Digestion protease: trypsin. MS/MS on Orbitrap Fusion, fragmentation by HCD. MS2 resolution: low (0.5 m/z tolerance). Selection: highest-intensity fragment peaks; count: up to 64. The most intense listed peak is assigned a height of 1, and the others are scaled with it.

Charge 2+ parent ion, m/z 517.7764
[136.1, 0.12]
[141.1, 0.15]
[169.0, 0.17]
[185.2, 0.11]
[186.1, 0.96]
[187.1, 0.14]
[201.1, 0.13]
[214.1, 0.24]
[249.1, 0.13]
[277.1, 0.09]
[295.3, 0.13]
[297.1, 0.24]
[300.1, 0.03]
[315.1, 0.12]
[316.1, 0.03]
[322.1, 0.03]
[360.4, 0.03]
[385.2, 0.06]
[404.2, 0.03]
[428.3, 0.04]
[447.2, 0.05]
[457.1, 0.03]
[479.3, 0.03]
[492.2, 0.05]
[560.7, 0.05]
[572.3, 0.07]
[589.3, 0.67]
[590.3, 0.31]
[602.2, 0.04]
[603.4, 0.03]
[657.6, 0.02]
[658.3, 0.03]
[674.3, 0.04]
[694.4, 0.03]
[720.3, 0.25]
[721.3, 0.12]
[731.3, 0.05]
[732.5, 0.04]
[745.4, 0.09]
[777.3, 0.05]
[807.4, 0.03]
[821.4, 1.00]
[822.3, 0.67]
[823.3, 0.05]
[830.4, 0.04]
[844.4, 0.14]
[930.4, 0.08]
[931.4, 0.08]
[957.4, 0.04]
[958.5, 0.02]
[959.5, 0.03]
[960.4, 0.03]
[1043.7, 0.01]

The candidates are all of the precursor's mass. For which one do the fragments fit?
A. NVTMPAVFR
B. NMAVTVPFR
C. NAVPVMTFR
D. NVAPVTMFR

A.

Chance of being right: 99%
Identified fragments: a2 (186.1) | b2 (214.1) | y5 2+ (295.3) | b3-H2O (297.1) | b3 (315.1) | y2 (322.1) | y3-NH3 (404.2) | b4-H2O (428.3) | y4 (492.2) | y5-NH3 (572.3) | y5 (589.3) | y5 13C (590.3) | y6 (720.3) | y6 13C (721.3) | y7 (821.4) | y7 13C (822.3)